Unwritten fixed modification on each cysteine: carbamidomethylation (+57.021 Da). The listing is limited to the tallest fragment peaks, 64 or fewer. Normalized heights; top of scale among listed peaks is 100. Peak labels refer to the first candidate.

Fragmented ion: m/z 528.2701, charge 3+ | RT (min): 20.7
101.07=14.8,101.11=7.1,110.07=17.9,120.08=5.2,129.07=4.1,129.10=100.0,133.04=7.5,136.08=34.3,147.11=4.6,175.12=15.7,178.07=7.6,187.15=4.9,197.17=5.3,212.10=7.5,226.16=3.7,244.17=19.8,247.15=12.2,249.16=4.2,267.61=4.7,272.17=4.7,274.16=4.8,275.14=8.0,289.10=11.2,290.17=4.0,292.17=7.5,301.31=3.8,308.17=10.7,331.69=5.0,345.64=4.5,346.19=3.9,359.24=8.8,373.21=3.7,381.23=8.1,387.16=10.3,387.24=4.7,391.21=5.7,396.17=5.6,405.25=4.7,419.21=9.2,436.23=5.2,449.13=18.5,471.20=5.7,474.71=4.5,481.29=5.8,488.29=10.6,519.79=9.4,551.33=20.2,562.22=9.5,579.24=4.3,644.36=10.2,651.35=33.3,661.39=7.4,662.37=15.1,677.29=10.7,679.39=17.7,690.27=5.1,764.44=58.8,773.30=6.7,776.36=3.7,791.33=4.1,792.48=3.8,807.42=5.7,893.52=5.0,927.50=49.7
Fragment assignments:
* 147.11 = y1
* 244.17 = y2
* 381.23 = y3
* 551.33 = y5
* 679.39 = y6
* 792.48 = y7
* 893.52 = y8
* 289.10 = b2
* 449.13 = b3
* 690.27 = b5
* 791.33 = b6
* 129.10 = y1-H2O
* 226.16 = y2-H2O
* 662.37 = y6-NH3
* 331.69 = y6-NH3(2+)
* 133.04 = a1
* 308.17 = internal GIH
* 436.23 = internal QGIH
* 101.07 = immonium Q
* 101.11 = immonium K
* 110.07 = immonium H
Ranking: {"CQCLQTLQGIHPK": 0.99}
Monoisotopic mass: 1581.7756 Da
Mass error: +8.1 ppm
Share of listed intensity explained: 41%
Cleavages seen: 9 of 12
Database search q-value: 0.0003
Protein: Growth-regulated alpha protein (CXCL1, P09341)
Residues: 43-55
Measured neutral mass: 1581.788 Da
Apparently also in the isolation window: KYLYEIAR [z=2] - y1 175.12, b2 292.17, y3 359.24, b3 405.25, y4 488.29, y5 651.35, y6 764.44, y7 927.50

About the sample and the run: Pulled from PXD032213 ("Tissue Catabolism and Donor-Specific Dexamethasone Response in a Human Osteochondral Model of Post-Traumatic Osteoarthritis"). The biological material was derived from Homo sapiens. Enzyme used for proteolysis: trypsin. Acquisition details: instrument Q Exactive HF-X, fragmentation HCD.